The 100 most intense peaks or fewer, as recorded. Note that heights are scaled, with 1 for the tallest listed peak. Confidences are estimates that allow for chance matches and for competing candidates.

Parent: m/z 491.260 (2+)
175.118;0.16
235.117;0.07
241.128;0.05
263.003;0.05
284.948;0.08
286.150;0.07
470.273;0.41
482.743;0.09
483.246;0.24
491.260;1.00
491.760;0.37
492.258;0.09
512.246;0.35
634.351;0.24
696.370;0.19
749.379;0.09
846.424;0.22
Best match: REPEPPTR
Reliability: moderate, 65%
Also possible: other - very low, 35%
Measured neutral mass: 980.505 Da
Explained peaks: y1 at 175.118, b2 at 286.150, y4 at 470.273, precursor-NH3 2+ at 482.743, precursor 2+ at 491.260, precursor 2+ isotope at 491.760, precursor 2+ 2nd isotope at 492.258, b4 at 512.246, y6 at 696.370

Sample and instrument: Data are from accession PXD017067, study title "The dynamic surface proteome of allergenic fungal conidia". The study profiles surface-exposed and secreted proteins of allergenic fungal conidia by trypsin shaving, comparing the Aspergillus fumigatus surface proteome across growth temperatures and germination stages, and extends the comparison to Alternaria alternata, Penicillium rubens and Cladosporium herbarum. Sample conditions: material: resting conidia. The protease here was trypsin. The instrument in this experiment was Q Exactive.